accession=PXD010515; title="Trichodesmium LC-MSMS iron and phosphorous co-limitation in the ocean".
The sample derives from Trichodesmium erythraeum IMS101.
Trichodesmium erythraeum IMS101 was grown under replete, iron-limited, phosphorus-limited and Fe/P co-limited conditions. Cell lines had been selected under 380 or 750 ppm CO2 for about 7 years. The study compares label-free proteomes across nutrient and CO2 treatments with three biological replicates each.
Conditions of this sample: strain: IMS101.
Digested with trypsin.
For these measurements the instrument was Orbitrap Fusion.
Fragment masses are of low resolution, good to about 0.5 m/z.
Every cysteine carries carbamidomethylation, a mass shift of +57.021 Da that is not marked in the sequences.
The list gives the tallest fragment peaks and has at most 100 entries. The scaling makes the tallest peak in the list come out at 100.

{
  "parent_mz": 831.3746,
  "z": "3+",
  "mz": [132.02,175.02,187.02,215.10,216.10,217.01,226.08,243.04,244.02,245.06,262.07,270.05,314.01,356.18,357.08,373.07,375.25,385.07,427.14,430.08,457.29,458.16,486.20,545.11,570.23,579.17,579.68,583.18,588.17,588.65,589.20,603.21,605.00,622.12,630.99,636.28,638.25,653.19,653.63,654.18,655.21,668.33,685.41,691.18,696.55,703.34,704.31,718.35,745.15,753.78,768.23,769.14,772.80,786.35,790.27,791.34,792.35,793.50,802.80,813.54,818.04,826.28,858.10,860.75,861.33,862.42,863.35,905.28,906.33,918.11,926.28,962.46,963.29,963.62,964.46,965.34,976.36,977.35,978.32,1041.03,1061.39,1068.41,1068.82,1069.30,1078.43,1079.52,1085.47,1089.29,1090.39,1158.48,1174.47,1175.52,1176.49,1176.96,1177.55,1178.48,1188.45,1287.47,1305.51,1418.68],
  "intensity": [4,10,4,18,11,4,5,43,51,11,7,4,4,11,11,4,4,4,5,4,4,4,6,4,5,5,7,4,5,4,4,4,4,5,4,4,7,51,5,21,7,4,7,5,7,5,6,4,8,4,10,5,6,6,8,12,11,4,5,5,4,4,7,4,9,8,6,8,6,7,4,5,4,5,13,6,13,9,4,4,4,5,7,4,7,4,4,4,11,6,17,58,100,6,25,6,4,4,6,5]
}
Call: GWLEGTEDTNNSVIAHDPEHDR
Confidence: very high
Mods: none | Calculated mass: 2491.1000 Da | Error: +0.8 ppm | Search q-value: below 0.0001 | Measured neutral mass: 2491.102 Da | Residues the ladder does not order: G1-W2, G5-D8, T9-N11, V13-I14, P18-E19, H20-D21
Assigned peaks: 175.02: y(1), 427.14: y(3), 653.19: y(5), 768.23: y(6), 905.28: y(7), 976.36: y(8), 1188.45: y(10), 638.25: y(11)++, 802.80: y(14)++, 1068.41: y(19)++, 244.02: b(2), 486.20: b(4), 1287.47: b(12)-NH3, 769.14: y(6) M+1, 906.33: y(7) M+1, 977.35: y(8) M+1